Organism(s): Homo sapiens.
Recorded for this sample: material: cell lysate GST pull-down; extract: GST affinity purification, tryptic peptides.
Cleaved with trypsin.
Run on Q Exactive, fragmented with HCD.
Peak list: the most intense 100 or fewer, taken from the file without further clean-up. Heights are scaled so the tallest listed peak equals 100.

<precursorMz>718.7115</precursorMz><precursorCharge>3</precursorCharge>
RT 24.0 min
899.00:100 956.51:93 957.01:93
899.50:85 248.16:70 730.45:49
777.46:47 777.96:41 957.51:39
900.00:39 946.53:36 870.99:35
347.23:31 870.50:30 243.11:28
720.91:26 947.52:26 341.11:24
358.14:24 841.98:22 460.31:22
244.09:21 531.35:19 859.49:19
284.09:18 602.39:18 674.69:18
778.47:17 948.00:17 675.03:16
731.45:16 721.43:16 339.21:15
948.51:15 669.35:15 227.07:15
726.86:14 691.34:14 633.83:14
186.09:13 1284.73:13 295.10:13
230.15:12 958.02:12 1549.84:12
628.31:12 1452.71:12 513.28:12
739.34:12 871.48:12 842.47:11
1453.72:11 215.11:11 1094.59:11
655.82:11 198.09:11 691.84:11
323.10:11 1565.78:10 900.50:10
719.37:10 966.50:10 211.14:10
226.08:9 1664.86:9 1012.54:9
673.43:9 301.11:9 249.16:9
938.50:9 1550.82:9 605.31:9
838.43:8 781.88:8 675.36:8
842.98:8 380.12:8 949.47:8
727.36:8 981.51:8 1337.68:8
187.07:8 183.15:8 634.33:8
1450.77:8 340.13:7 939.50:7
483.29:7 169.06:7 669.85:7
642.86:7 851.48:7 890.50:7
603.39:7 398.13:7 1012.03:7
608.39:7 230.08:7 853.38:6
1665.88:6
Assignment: GGQDGGELRPLQSEGAAALVTK - confident, 99%
PTMs: none
Chemical formula: C90H152N28O33
Monoisotopic mass: 2153.1077 Da
Precursor mass error: +2.3 ppm
Explained intensity: 67%
Source protein: Prolyl hydroxylase EGLN2 (EGLN2, Q96KS0)
Location: 81-102
Taxon: Homo sapiens
Observed mass: 2153.113 Da
Cleavage: one end was not made by the enzyme
Order taken from the database: G1-Q3, P10-Q12, T21-K22
Peak identities: internal GE-H2O (169.06); internal PL-CO (183.15); internal GQ (186.09); internal GE (187.07); internal PL (211.14); a3 (215.11); b3-NH3 (226.08); internal DGG (230.08); y2-H2O (230.15); b3 (243.11); internal QD (244.09); y2 (248.16); y2 isotope (249.16); internal GQD (301.11); internal PLQ (339.21); b4-H2O (340.13); b4-NH3 (341.11); y3 (347.23); b4 (358.14); b5-NH3 (398.13); y4 (460.31); y5 (531.35); y6 (602.39); y6 isotope (603.39); y13^2 (642.86); y7 (673.43); y14^2 (720.91); y8 (730.45); y8 isotope (731.45); y15^2 (777.46); y15^2 isotope (777.96); y16^2 (841.98); y16^2 isotope (842.47); y16^2 2nd isotope (842.98); b9-NH3 (853.38); y9 (859.49); y18^2 (899.00); y18^2 isotope (899.50); y18^2 2nd isotope (900.00); y18^2 3rd isotope (900.50); y10 (946.53); y19-NH3^2 (948.00); y19^2 (956.51); y19^2 isotope (957.01); y19^2 2nd isotope (957.51); y19^2 3rd isotope (958.02); y20-NH3^2 (1012.03); y20-NH3^2 isotope (1012.54); y13 (1284.73)